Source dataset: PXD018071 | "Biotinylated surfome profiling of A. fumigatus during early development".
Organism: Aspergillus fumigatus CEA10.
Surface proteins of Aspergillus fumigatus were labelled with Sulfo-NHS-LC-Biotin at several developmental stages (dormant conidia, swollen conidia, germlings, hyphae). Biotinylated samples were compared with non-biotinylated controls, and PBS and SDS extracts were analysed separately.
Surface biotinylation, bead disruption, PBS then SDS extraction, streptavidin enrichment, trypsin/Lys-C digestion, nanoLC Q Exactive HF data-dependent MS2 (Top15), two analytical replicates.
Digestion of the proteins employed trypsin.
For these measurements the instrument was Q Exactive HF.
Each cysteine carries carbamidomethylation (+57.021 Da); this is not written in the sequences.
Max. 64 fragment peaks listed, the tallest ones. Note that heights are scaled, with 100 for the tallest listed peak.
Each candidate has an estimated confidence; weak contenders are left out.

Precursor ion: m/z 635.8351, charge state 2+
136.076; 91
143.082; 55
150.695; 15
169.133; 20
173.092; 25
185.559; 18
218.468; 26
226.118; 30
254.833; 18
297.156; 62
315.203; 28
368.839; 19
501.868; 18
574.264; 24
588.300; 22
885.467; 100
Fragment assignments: b2 143.082 | int AT 173.092 | b4-H2O 297.156 | y3 315.203 | y6 588.300 | y9 885.467
Proposed peptide: AAATAPVTGESPAK 0.90
PTMs: none; Cleavages seen: 4 of 13; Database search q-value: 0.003; Stretches of unproven order: A3-A5, P6-T8, G9-S11, P12-K14